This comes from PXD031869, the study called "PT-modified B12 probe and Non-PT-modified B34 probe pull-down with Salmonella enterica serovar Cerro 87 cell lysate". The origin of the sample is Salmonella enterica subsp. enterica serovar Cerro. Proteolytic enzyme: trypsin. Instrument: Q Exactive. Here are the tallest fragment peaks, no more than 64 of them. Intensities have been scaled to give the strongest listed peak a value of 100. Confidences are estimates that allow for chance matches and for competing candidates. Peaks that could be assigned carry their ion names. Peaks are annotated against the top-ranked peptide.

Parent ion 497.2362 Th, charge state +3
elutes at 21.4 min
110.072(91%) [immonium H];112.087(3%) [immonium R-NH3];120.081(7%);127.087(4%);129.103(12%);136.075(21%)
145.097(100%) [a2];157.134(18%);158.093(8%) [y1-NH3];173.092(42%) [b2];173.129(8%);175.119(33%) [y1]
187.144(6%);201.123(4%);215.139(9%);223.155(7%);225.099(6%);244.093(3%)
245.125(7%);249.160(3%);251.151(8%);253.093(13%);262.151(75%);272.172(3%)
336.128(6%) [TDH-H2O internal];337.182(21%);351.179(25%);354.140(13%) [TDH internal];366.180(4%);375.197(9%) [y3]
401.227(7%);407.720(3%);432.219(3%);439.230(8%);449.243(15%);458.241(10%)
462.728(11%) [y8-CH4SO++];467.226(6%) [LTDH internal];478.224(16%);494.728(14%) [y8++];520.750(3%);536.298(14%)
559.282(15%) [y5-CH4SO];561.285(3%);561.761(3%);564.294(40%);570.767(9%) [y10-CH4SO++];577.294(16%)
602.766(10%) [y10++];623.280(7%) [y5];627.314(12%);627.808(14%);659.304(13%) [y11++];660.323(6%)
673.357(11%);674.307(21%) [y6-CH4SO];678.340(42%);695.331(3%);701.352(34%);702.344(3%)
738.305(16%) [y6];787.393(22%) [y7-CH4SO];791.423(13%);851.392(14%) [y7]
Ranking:
- TALTDHLDTM(ox)AER (confident)
Chemical formula: C60H100N18O24S
Theoretical neutral mass: 1488.6879 Da
Share of listed intensity explained: 46%
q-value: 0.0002
Observed mass: 1488.687 Da
Order not shown by the fragments: T1-A2, T4-D5, T9-M10, A11-E12
Probably co-isolated: RPFYHLTVTDSR [z=3] - y2 262.151, b3 401.227, y4 478.224, b4 564.294, y5 577.294, y6 678.340, b5 701.352, y7 791.423